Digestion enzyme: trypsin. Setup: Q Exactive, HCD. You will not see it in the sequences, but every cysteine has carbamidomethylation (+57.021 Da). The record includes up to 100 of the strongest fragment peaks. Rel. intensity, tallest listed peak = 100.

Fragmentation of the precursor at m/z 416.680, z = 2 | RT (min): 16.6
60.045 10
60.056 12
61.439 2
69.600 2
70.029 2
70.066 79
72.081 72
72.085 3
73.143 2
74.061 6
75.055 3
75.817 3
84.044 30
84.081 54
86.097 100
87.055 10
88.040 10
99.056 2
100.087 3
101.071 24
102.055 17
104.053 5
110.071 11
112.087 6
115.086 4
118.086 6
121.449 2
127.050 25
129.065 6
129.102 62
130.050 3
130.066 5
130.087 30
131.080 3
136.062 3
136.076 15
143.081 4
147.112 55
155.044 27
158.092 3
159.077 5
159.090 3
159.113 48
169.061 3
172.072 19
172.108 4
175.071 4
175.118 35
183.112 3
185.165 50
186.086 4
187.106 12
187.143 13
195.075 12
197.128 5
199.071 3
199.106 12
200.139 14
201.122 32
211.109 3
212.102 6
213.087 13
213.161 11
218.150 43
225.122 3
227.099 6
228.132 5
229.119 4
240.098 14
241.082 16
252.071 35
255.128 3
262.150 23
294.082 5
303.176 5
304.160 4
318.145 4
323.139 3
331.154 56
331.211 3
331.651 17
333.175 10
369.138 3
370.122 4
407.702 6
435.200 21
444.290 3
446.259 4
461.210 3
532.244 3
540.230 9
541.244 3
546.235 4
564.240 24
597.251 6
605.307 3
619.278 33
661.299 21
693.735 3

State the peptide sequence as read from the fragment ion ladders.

In neutral form, the 2+ precursor at m/z 416.680 has a mass of 831.345 Da.

The y ions, taken from the C-terminus, build up from water plus a proton (19.018):
y1 175.118: +156.100 = R
y2 304.160: +129.042 = E
y3 435.200: +131.040 = M
y4 564.240: +129.040 = E
y5 661.299: +97.059 = P
From the final y ion to the whole peptide (MH+): 171.05 = perhaps G + N (order unknown)

Together the steps give [171.05 Da]PEMER, with each open stretch written as its mass.

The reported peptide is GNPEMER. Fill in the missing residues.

GN weighs 171.064, for the gap of 171.05.
Calculated mass 831.355 Da; observed 831.345 Da.

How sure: highly likely
Assignments:
- y1, 175.118
- y2, 304.160
- y3, 435.200
- y4, 564.240
- y5, 661.299
- y5^2+, 331.154
- b2, 172.072
- y1-NH3, 158.092
- y4-H2O, 546.235
- b2-NH3, 155.044
- P immonium, 70.066
- E-H2O immonium, 84.044
- N immonium, 87.055
- E immonium, 102.055
- M immonium, 104.053
- R-NH3 immonium, 112.087